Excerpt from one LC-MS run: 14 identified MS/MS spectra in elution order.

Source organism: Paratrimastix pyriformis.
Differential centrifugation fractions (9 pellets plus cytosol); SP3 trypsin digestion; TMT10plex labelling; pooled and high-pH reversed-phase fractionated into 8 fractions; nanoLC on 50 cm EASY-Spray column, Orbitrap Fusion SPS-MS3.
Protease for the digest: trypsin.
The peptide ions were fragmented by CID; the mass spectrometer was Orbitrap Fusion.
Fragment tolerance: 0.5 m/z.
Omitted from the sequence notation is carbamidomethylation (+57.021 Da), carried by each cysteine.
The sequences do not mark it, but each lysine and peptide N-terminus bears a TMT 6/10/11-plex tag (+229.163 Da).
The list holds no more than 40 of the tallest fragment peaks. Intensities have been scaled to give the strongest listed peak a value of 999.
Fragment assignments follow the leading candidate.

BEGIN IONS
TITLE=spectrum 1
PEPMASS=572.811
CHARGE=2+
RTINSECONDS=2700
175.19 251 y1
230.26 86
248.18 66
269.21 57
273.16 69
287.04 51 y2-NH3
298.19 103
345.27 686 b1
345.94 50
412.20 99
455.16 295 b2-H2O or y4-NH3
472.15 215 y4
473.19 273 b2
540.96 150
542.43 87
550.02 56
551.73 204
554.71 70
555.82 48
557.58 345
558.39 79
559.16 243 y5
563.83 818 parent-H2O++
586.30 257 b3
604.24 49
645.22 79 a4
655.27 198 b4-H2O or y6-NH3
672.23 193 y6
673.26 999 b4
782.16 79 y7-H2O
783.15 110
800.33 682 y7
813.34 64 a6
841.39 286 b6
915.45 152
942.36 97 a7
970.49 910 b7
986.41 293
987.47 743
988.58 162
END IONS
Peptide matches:
  DQLSPAER (high, 99%)

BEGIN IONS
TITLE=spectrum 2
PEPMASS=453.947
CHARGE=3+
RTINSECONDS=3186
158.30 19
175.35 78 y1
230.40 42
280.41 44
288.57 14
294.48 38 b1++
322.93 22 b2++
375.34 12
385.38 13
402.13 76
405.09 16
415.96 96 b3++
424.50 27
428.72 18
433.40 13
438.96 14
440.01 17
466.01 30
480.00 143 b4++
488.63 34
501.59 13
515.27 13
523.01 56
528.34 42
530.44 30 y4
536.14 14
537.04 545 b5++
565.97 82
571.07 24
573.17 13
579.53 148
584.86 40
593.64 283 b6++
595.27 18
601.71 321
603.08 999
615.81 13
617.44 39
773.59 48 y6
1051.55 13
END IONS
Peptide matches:
  KGWQNIR (high, 99%)

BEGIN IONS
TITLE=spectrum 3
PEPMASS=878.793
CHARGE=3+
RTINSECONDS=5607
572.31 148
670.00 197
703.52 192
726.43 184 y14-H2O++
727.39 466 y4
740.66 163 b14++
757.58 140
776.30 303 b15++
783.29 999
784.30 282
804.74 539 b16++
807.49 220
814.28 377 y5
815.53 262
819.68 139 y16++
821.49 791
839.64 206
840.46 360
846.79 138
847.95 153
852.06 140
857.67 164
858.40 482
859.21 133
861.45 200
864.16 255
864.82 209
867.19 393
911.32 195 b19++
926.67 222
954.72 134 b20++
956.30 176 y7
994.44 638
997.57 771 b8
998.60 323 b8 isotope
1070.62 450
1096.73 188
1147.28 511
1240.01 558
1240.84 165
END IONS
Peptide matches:
  QLALEAAAPAAEGGAGAAASGM(+15.99)M(+15.99)K (fairly high, 90%)

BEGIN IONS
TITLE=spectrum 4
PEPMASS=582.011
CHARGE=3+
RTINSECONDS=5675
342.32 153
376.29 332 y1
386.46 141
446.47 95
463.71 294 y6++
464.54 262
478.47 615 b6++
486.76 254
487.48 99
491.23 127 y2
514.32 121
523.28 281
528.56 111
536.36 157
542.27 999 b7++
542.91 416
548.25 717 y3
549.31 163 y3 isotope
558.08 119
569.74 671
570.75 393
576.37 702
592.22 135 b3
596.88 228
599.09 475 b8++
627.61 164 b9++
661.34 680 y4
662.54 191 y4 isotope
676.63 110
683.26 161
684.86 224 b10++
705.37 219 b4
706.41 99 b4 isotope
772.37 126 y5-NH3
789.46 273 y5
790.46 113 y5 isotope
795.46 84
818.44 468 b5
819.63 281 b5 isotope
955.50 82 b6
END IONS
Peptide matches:
  AYQILHQLGDK (high, 99%)

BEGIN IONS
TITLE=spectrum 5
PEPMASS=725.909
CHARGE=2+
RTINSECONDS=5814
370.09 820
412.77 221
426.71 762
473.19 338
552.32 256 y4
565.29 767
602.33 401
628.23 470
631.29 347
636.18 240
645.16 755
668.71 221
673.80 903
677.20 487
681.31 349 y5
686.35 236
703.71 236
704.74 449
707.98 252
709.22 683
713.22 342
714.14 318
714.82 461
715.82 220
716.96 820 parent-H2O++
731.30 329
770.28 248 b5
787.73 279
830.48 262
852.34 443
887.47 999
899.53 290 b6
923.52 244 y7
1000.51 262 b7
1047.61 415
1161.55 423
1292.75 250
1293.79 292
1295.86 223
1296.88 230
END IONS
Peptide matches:
  GLQIEETLYR (fairly high, 90%)

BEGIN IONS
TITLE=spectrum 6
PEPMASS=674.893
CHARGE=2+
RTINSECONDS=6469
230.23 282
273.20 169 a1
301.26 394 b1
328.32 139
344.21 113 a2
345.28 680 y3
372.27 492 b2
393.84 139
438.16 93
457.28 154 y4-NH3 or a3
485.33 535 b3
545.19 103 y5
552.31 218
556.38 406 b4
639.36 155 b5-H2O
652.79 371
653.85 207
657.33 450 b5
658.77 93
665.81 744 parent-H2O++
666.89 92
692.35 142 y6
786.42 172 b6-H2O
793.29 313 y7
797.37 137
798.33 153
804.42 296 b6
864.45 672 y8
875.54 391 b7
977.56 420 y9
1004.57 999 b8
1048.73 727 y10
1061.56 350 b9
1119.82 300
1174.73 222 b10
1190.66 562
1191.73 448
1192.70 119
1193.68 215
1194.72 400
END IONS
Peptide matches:
  AALATFAEGLR (high, 99%)

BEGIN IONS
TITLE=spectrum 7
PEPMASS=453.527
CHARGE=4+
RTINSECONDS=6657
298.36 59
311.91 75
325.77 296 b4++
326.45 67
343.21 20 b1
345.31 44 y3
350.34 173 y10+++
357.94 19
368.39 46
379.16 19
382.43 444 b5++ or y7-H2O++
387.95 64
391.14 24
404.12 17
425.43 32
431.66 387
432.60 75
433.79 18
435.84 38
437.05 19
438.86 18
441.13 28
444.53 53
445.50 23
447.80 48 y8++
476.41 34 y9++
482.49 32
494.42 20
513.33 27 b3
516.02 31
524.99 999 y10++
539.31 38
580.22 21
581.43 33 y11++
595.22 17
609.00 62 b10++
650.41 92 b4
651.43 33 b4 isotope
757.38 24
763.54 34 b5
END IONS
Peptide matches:
  ILGHLPGLGELHIGR (high, 99%)

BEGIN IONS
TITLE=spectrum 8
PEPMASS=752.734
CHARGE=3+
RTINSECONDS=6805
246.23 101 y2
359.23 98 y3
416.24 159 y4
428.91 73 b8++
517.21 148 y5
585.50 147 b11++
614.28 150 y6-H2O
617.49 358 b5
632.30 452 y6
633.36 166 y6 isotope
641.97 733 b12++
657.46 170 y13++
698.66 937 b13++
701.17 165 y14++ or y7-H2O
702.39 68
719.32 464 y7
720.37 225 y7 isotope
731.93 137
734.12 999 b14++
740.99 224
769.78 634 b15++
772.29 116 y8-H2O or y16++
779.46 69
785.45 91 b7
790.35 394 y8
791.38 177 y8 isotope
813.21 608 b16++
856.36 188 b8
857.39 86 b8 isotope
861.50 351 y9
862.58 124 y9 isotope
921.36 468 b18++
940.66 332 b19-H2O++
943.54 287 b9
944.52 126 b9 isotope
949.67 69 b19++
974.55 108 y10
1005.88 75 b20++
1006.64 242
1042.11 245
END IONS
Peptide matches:
  AGAGMPAASPELLAASDTGLAR (high, 99%)

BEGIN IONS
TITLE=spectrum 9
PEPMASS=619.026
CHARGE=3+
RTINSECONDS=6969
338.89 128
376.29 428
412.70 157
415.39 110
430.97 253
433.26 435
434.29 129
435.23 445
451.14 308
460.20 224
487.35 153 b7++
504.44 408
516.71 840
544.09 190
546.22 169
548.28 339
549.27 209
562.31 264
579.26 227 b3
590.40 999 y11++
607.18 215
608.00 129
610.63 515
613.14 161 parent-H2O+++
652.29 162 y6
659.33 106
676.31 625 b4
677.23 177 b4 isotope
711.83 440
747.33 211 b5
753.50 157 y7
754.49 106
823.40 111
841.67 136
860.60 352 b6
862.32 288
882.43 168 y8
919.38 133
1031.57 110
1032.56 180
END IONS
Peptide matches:
  SYVPAIIETGLAHVR (high, 99%)

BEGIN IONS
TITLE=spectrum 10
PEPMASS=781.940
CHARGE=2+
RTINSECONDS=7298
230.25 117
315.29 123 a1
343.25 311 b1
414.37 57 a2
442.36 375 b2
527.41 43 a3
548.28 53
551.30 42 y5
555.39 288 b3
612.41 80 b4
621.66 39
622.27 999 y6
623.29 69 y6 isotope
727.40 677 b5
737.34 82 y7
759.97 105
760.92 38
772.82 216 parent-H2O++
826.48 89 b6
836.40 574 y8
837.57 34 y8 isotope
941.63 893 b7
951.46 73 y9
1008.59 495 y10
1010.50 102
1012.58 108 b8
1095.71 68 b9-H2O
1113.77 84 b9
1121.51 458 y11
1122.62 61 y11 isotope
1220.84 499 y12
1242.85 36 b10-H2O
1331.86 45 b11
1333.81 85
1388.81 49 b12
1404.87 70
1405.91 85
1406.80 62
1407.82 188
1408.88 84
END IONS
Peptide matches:
  LVLGDVDATFAGR (high, 99%)

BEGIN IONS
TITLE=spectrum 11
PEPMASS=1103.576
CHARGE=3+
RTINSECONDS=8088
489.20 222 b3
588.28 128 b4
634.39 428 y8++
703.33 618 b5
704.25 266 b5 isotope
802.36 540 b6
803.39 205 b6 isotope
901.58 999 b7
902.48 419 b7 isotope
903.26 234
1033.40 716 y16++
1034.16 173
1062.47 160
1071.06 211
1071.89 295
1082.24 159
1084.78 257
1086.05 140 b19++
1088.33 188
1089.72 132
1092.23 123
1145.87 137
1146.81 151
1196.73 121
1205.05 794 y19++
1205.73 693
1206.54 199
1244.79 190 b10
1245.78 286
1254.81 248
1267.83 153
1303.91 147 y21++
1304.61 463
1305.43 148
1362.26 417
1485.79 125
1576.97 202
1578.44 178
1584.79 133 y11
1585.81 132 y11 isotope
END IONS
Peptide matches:
  MGAVDVVPFVPVANVTTDECVEMSKR (fairly high, 90%)

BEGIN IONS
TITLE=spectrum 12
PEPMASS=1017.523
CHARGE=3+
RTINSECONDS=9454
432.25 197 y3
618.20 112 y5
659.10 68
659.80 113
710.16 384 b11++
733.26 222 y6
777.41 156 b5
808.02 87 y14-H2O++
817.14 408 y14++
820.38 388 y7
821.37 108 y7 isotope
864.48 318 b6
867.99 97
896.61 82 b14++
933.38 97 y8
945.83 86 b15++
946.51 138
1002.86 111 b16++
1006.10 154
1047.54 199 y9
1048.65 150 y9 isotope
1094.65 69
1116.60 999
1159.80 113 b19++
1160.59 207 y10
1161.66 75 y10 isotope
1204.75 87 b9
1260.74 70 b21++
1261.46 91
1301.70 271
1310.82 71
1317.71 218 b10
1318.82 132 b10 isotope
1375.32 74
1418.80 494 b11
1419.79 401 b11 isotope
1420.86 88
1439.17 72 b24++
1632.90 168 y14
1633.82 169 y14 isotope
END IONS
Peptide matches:
  AIYEASPDQLTPEFVLNLSDSVEQR (high, 99%)

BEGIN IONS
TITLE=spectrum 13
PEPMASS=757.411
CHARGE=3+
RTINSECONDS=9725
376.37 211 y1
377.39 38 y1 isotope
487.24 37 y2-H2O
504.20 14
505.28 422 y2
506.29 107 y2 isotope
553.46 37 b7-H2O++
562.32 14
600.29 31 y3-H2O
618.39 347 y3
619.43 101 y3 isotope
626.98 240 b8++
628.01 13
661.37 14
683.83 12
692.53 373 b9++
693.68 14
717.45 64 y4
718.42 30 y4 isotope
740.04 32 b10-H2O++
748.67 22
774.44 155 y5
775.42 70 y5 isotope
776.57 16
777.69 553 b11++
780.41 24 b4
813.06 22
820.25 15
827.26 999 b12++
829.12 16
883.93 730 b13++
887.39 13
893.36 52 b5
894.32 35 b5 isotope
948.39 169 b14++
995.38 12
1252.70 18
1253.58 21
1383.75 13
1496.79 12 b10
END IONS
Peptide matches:
  SYNWITEEMLGVIEK (high, 99%)

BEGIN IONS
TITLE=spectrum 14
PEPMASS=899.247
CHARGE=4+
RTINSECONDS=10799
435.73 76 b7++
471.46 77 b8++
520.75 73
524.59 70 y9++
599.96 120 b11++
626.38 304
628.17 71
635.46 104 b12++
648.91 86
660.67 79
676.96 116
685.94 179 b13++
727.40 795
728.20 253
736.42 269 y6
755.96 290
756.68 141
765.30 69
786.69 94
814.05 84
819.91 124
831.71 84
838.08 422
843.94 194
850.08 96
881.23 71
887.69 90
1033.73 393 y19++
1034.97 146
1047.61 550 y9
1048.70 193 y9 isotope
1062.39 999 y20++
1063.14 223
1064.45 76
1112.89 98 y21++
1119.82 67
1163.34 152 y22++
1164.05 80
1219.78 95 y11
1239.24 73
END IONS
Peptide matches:
  VGQTLAAAVGTATTGPSTIAYDVTAPTLSTFLLR (fairly high, 90%)